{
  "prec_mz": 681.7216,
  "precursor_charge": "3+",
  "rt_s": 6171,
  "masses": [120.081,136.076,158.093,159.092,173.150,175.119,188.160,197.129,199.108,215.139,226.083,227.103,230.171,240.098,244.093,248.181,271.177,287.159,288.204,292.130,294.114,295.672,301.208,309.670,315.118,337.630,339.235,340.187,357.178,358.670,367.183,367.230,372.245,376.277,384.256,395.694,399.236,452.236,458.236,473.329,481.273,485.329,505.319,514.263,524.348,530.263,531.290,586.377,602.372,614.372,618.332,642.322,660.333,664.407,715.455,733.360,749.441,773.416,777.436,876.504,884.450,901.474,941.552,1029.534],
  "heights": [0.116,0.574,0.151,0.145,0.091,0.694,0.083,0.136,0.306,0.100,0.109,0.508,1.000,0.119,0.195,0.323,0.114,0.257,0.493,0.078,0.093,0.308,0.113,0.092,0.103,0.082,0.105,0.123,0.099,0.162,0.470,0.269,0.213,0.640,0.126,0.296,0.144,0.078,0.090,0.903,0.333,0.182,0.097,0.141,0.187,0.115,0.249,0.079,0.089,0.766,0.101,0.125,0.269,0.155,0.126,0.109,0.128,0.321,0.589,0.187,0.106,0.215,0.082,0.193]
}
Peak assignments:
136.076	Imm-Y
230.171	whole tag
301.208	b1
340.187	internal PEL
372.245	b2
376.277	y1
473.329	y2
485.329	b3
586.377	a4
602.372	y3
614.372	b4
715.455	y4
749.441	a5
777.436	b5
876.504	b6
941.552	y6
Proposed peptides:
1. [TMT6plex]-AALEYVPEPELEPK[TMT6plex] (confidence 99%)
Modified residues: a TMT 6/10/11-plex tag on the N-terminus and a TMT 6/10/11-plex tag on K14; Theoretical neutral mass: 2042.1342 Da; Mass error: +4.3 ppm; Cleavages seen: 11 of 13; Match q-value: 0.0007; Protein: Kinase non-catalytic C-lobe domain-containing protein 1 (Kndc1, Q0KK55); Location: 132-145; Measured neutral mass: 2042.143 Da; Order not fixed by the main ion series: P7-E8, P9-E10

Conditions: Organism: Mus musculus. Conditions of this sample: material: spinal cord, Triton X-100 insoluble fraction; extract: 0.5% Triton X-100 insoluble fraction. For digestion, trypsin was used. For these measurements the instrument was Orbitrap Fusion Lumos.